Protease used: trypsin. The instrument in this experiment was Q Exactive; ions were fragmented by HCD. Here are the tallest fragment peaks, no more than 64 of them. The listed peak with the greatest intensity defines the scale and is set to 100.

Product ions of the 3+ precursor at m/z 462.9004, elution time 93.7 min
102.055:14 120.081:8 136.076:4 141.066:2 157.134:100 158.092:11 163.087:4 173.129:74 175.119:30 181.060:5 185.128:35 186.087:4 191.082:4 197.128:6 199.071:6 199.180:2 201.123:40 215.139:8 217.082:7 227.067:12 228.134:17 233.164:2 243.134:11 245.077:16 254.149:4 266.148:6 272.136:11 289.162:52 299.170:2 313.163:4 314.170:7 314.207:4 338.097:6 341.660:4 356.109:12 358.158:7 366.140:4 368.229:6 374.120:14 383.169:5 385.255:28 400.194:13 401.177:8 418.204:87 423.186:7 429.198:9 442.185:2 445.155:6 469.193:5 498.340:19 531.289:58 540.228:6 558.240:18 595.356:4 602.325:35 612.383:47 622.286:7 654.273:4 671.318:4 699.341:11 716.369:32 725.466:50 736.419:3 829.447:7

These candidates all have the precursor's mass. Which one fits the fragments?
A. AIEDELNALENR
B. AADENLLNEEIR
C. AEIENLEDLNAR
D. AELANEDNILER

Chosen: A (AIEDELNALENR). Totals of matched b and y ions: 13 for A, 1 for B, 2 for C and 2 for D.

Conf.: confident, 99%
Ions assigned: 102.055 is Imm-E, 157.134 is a2, 158.092 is y1-NH3, 175.119 is y1, 185.128 is b2, 186.087 is int NA, 215.139 is int IE-CO, 217.082 is int ED-CO, 227.067 is int ED-H2O, 228.134 is int LN, 243.134 is int IE, 245.077 is int ED, 266.148 is y4++, 272.136 is y2-NH3, 289.162 is y2, 299.170 is int LNA, 314.170 is b3, 356.109 is int EDE-H2O, 358.158 is int IED, 374.120 is int EDE, 400.194 is y3-H2O, 401.177 is y3-NH3, 418.204 is y3, 429.198 is b4, 531.289 is y4, 540.228 is b5-H2O, 558.240 is b5, 602.325 is y5, 671.318 is b6, 699.341 is y6-NH3, 716.369 is y6, 829.447 is y7